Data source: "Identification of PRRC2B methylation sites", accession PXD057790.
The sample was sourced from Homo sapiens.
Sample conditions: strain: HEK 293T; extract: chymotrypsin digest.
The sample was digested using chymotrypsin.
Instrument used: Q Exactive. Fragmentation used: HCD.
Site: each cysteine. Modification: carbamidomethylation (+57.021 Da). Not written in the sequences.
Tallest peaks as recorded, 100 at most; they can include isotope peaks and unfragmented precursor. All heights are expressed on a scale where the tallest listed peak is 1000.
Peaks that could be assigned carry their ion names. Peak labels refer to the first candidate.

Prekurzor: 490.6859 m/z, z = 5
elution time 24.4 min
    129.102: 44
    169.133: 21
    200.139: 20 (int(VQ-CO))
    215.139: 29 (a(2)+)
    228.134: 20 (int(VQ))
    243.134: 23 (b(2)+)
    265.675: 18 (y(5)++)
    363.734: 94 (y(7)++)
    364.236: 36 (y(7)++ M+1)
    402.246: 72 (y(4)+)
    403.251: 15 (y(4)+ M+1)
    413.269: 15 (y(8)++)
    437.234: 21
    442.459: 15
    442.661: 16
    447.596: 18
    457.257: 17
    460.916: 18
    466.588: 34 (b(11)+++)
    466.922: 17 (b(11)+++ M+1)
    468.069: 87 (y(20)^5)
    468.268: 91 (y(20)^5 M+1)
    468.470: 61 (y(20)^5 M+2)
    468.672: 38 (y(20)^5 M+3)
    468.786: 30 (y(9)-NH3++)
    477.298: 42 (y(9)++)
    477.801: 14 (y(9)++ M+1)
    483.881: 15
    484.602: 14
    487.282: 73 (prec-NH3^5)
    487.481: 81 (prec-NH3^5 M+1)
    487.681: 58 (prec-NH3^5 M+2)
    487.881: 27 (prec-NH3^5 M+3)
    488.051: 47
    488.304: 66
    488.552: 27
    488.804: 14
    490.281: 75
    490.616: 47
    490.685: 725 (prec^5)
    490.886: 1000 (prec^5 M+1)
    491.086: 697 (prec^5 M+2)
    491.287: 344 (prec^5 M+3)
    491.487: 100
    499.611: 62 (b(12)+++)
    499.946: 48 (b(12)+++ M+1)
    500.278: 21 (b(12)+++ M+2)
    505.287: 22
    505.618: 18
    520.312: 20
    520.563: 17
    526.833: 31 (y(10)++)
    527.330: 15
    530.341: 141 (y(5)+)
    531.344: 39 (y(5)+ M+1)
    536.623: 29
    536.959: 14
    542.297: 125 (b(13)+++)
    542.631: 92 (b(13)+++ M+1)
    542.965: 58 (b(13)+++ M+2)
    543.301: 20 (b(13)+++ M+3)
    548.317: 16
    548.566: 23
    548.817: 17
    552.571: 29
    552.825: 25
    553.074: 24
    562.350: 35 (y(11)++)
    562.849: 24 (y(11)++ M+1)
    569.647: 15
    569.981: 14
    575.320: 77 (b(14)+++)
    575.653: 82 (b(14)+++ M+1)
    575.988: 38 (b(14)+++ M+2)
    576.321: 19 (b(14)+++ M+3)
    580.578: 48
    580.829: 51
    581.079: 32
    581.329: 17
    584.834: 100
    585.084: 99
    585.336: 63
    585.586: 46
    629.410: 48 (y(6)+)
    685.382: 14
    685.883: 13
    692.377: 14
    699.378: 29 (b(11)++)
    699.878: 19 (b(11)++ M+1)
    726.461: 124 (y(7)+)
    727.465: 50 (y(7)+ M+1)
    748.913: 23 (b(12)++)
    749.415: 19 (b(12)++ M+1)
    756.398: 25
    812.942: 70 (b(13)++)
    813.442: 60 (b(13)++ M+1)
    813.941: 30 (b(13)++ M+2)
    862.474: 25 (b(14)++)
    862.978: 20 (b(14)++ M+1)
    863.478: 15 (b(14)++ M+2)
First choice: LEEERRKKEQAVQVPVKGRGL
Reliability: 99%
Modifications: none; Error: +0.3 ppm; Intensity explained: 79%; Backbone bonds with an ion: 10 of 20; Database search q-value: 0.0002; Organism: Homo sapiens; Neutral mass: 2448.393 Da; Residues whose order the peaks leave open: E3-Q10, G18-L21